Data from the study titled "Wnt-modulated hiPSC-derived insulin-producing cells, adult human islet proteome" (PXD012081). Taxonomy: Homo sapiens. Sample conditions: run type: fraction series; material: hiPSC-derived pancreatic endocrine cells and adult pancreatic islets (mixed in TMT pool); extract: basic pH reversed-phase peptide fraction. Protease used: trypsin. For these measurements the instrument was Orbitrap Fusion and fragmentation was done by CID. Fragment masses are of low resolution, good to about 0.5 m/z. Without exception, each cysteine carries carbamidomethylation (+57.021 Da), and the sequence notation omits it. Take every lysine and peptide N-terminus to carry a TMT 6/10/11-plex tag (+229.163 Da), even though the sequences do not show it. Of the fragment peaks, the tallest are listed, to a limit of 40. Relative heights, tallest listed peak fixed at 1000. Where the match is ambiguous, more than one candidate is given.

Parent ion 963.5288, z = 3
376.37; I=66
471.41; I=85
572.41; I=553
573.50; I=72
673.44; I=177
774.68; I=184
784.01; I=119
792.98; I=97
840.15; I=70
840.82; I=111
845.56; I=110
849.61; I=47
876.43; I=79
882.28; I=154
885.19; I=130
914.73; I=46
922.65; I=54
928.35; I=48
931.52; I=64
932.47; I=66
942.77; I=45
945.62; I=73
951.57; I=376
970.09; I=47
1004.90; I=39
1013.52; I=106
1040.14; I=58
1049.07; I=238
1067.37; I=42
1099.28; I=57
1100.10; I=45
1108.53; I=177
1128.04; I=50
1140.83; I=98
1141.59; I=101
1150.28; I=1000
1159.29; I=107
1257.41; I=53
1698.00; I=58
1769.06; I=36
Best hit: LQPGGSLNANTSNTIASTSATTPVK
ID confidence: 90%
Other possibilities: none
Precursor mass error: -0.4 ppm | Intensity explained: 75% | Backbone bonds with an ion: 11 of 24 | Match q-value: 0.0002 | Protein match: Sciellin (SCEL, O95171) | Measured neutral mass: 2887.565 Da | Order not shown by the fragments: L1-Q2, P3-L7, N8-T14, S17-T18, P23-V24
Annotated peaks: 376.37 -> y1 | 572.41 -> y3 | 673.44 -> y4 | 774.68 -> y5 | 845.56 -> y6 | 932.47 -> y7 | 471.41 -> b2 | 882.28 -> b7 | 792.98 -> b14++ | 1698.00 -> b15 | 849.61 -> b15++ | 1769.06 -> b16 | 885.19 -> b16++ | 1108.53 -> b21++ | 1159.29 -> b22++ | 1257.41 -> b24++ | 914.73 -> y7-H2O | 784.01 -> b14-H2O++ | 840.82 -> b15-H2O++ | 970.09 -> b18-H2O++ | 1013.52 -> b19-H2O++ | 1049.07 -> b20-H2O++ | 1150.28 -> b22-H2O++ | 573.50 -> y3 iso1